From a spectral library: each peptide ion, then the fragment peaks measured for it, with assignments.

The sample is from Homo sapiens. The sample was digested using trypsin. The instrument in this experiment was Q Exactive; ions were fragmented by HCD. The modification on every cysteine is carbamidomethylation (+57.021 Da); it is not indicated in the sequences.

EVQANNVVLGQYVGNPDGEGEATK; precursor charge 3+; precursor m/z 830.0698
mz:183.112 int:4
mz:186.087 int:14 int(AN)
mz:188.139 int:4
mz:201.123 int:13 a2
mz:211.108 int:7 b2-H2O
mz:229.118 int:6 b2
mz:235.144 int:5 int(YV-CO)
mz:248.160 int:5 y2
mz:263.137 int:7 int(YV)
mz:271.139 int:6 int(VGN)
mz:299.170 int:20 int(VQA)
mz:313.185 int:4 int(NVV)
mz:319.196 int:6 y3
mz:339.165 int:19 b3-H2O
mz:349.150 int:6 int(GQY)
mz:357.177 int:10 b3
mz:378.187 int:5
mz:410.201 int:7 b4-H2O
mz:427.720 int:8
mz:428.216 int:6 b4
mz:448.227 int:5
mz:452.205 int:37 y9²⁺
mz:484.261 int:9
mz:485.281 int:5
mz:492.200 int:4
mz:505.263 int:15 y5
mz:509.226 int:6 y10²⁺
mz:510.229 int:7
mz:561.302 int:9
mz:609.295 int:6
mz:610.287 int:5
mz:611.351 int:4
mz:626.321 int:5
mz:638.279 int:6 b6-H2O
mz:639.268 int:5 b6-NH3
mz:656.291 int:7 b6
mz:658.332 int:7
mz:691.321 int:23 y7
mz:697.679 int:5
mz:737.350 int:14 b7-H2O
mz:745.319 int:5
mz:755.367 int:22 b7
mz:806.344 int:8 y8
mz:812.400 int:5
mz:836.418 int:10 b8-H2O
mz:837.409 int:16 b8-NH3
mz:854.431 int:24 b8
mz:885.387 int:6 y9-H2O
mz:903.401 int:100 y9
mz:924.498 int:4
mz:949.510 int:6 b9-H2O
mz:950.500 int:8 b9-NH3
mz:967.516 int:12 b9
mz:1017.437 int:20 y10
mz:1024.526 int:4 b10
mz:1056.456 int:6 y11-H2O
mz:1057.447 int:9 y11-NH3
mz:1074.467 int:89 y11
mz:1135.569 int:7 b11-NH3
mz:1152.594 int:14 b11
mz:1173.534 int:34 y12
mz:1315.652 int:7 b12
mz:1336.600 int:19 y13
mz:1521.679 int:6 y15
Match probability: 0.99

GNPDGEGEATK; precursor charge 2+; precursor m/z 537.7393
mz:97.015 int:2
mz:127.050 int:14
mz:144.076 int:2 a2
mz:147.112 int:3 y1
mz:155.044 int:11 b2-NH3
mz:164.209 int:2
mz:165.477 int:2
mz:167.055 int:2
mz:172.071 int:17 b2
mz:185.091 int:3 int(PD-CO)
mz:213.087 int:10 int(PD)
mz:232.524 int:2
mz:248.158 int:2 y2
mz:252.096 int:3 b3-NH3
mz:287.272 int:3
mz:299.060 int:7
mz:301.059 int:3
mz:307.568 int:3
mz:319.196 int:4 y3
mz:434.194 int:3
mz:443.201 int:7 y9-H2O²⁺
mz:452.204 int:100 y9²⁺
mz:504.104 int:3
mz:505.261 int:9 y5
mz:529.726 int:2
mz:634.298 int:3 y6
mz:656.254 int:3
mz:691.323 int:21 y7
mz:774.623 int:2
mz:806.349 int:16 y8
mz:903.402 int:25 y9
Match probability: 0.99

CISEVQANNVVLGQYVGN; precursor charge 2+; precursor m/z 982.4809
mz:136.075 int:53 immonium Y
mz:173.055 int:20 y2-NH3
mz:186.087 int:51 int(AN)
mz:188.139 int:18
mz:190.081 int:69 y2
mz:235.143 int:49 int(YV-CO)
mz:246.126 int:75 a2
mz:263.138 int:54 int(YV)
mz:274.120 int:61 b2
mz:289.150 int:82 y3
mz:292.128 int:19 int(QY)
mz:298.106 int:34
mz:299.170 int:68 int(VQA)
mz:349.149 int:84 int(GQY)
mz:361.152 int:28 b3
mz:398.238 int:25 int(VLGQ)
mz:420.222 int:21
mz:448.219 int:64 int(GQYV)
mz:452.212 int:86 y4
mz:462.236 int:43 int(LGQY)
mz:472.184 int:34 b4-H2O
mz:490.194 int:49 b4
mz:505.238 int:21
mz:510.229 int:19
mz:527.252 int:18
mz:533.303 int:24
mz:544.274 int:22
mz:554.221 int:18
mz:558.259 int:73
mz:561.304 int:53
mz:589.262 int:54 b5
mz:607.791 int:63
mz:626.320 int:28
mz:637.289 int:49 y6
mz:641.300 int:24
mz:660.372 int:22
mz:664.337 int:30
mz:717.310 int:38
mz:723.269 int:24
mz:740.367 int:39
mz:750.375 int:80 y7
mz:788.358 int:37 b7
mz:811.406 int:41
mz:838.397 int:33
mz:842.399 int:18
mz:849.444 int:57 y8
mz:850.432 int:22
mz:870.333 int:36
mz:942.456 int:19
mz:1016.444 int:36 b9
mz:1070.512 int:19
mz:1087.537 int:19
mz:1096.542 int:46
mz:1098.487 int:44 b10-NH3
mz:1115.515 int:100 b10
mz:1155.482 int:23
mz:1197.560 int:44 b11-NH3
mz:1214.583 int:85 b11
mz:1226.499 int:22
mz:1243.615 int:28
mz:1327.667 int:28 b12
mz:1412.643 int:23
mz:1512.742 int:18 b14
mz:1668.762 int:25
Match probability: 0.99